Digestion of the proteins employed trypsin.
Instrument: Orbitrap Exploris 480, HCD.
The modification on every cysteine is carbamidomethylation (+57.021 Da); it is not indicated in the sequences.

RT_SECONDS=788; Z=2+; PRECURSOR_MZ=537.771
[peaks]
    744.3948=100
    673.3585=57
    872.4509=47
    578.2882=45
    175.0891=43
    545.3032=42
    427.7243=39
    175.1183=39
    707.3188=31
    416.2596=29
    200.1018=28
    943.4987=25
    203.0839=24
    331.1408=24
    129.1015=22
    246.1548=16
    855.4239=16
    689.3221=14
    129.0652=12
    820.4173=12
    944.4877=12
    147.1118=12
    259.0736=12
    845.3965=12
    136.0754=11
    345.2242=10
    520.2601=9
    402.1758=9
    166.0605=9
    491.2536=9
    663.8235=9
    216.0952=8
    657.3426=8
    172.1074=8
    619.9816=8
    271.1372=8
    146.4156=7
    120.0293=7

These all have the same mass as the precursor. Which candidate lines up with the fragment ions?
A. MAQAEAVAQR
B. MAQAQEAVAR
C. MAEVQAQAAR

MAQAQEAVAR, choice B. Compare the matched b and y ions: 8 for A, 12 for B and 5 for C.

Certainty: 0.99
Annotated peaks:
ion	m/z
y7	744.3948
y6	673.3585
y8	872.4509
a2	175.0891
y5	545.3032
y8-H2O^2+	427.7243
y1	175.1183
y4	416.2596
internal-AQ	200.1018
y9	943.4987
b2	203.0839
b3	331.1408
y2	246.1548
y8-NH3	855.4239
y3	345.2242
b4	402.1758
internal-AQ-CO	172.1074
internal-AQA	271.1372